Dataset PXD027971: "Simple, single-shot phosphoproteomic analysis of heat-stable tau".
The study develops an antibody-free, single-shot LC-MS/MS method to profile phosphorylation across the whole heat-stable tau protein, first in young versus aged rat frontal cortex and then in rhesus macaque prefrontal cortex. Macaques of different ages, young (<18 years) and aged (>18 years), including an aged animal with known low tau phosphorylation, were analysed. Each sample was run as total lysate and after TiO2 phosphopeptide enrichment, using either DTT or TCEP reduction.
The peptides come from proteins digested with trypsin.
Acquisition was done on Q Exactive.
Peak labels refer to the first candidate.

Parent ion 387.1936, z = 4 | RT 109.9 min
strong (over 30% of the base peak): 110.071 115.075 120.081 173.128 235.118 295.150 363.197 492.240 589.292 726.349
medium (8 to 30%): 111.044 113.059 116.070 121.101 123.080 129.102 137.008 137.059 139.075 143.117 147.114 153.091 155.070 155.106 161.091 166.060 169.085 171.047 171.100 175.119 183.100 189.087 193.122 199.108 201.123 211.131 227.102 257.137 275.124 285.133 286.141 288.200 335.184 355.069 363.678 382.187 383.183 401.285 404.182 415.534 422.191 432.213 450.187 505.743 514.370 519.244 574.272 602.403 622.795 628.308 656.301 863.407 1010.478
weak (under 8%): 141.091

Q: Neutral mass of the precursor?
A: The value is 1544.745 Da, the product of (m/z − 1.00728) and 4.

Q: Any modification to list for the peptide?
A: No modifications to list.

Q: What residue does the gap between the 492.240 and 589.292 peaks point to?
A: Between the peaks lies a gap of 97.052, matching proline (P), for which the residue mass is 97.053.

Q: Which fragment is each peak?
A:
175.12: y1
363.20: y3
492.24: y4
589.29: y5
295.15: y5++
726.35: y6
363.68: y6++
863.41: y7
1010.48: y8
505.74: y8++
574.27: y9++
383.18: y9+++
622.80: y10++
415.53: y10+++
189.09: b2
286.14: y5-H2O++
161.09: a2
173.13: int SL-CO
199.11: int PE-CO
201.12: int SL
227.10: int PE
235.12: int PH
257.14: int HF-CO
275.12: int HH
285.13: int HF
382.19: int PHF
422.19: int HFH
519.24: int PHFH
656.30: int PHFHH
110.07: imm H
120.08: imm F

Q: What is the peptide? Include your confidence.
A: TSLPHFHHPETSR
Posterior probability: 99%

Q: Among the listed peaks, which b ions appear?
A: b2.